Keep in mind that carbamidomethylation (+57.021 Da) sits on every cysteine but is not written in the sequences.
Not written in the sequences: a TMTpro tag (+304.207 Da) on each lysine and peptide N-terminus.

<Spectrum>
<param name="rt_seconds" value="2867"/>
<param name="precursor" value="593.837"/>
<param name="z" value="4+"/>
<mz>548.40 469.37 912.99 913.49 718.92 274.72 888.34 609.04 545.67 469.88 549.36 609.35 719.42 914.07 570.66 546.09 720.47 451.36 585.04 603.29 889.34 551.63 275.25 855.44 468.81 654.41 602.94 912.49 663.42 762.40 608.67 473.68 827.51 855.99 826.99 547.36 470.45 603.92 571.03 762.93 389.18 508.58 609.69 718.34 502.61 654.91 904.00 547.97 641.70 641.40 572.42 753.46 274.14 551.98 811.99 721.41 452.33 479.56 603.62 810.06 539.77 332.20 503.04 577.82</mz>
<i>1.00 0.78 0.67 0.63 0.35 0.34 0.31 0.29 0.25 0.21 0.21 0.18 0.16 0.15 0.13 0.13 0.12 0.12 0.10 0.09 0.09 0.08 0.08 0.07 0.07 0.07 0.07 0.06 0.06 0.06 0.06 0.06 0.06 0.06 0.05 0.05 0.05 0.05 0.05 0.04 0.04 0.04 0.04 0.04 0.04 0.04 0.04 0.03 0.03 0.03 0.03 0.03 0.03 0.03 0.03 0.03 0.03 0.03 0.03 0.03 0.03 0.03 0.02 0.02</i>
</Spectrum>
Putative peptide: KTVPGDTESEGDPK
ID confidence: 99%
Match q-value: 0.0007; From protein: ADAM metallopeptidase domain 7 (ADAM7, A0A5K1VF20); Residues: 178-191; Taxon: Macaca mulatta
Peak assignments: 274.72 y2^2+, 451.36 y1, 452.33 y1 iso1, 469.37 b3^2+, 548.40 y2, 549.36 y2 iso1, 641.40 y9^2+, 663.42 y3, 826.99 b10^2+, 912.99 b12^2+

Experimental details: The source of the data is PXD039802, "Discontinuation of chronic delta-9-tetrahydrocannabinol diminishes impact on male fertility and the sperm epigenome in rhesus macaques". The sample derives from Macaca mulatta. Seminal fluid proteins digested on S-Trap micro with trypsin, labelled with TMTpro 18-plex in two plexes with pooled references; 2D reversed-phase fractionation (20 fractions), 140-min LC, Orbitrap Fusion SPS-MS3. Sample conditions: run type: fraction series; material: seminal fluid; mixed conditions: pre-THC, moderate THC, heavy THC and post-discontinuation samples plus pooled reference. Enzyme: trypsin. Source instrument: Orbitrap Fusion. MS2 resolution: low (0.5 m/z tolerance).